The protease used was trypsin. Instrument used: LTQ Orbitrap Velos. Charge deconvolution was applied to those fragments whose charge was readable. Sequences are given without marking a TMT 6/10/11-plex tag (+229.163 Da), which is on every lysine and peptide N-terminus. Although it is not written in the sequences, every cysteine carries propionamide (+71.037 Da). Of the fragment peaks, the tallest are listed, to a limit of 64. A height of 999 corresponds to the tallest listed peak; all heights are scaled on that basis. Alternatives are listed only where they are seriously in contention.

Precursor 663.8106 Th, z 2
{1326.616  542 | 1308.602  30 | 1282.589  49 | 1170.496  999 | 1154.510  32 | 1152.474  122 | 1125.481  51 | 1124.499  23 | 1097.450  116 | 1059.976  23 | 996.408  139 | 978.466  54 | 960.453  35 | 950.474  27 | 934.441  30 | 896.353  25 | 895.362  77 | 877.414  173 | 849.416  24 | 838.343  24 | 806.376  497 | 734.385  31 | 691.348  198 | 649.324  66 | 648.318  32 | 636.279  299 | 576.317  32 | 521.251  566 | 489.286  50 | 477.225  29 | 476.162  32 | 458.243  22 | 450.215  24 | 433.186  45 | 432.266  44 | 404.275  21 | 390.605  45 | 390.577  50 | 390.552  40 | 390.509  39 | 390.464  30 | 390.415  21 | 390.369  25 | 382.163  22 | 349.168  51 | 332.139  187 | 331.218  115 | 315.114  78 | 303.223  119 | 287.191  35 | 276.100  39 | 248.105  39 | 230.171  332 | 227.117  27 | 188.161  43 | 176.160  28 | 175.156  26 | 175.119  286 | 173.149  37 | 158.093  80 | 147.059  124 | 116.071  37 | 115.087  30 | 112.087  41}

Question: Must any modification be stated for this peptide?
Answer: No, nothing to report.

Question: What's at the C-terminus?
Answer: Arginine, written R.

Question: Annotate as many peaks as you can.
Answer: 112.09 immonium R-NH3, 158.09 y1-NH3, 175.12 y1, 230.17 intact tag, 248.11 TC-CO internal, 276.10 TC internal, 303.22 a1, 331.22 b1, 332.14 y2-NH3, 349.17 y2, 404.28 a2, 432.27 b2, 433.19 y3-NH3, 450.22 y3, 489.29 b3, 521.25 y4, 576.32 b4, 636.28 y5, 691.35 b5, 806.38 b6, 838.34 y7, 849.42 a7, 877.41 b7, 895.36 y8, 960.45 b8-H2O, 978.47 b8, 996.41 y9, 1326.62 precursor

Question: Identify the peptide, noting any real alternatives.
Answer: TTGSDDATCR (99%)

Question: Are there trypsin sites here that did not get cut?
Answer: None present.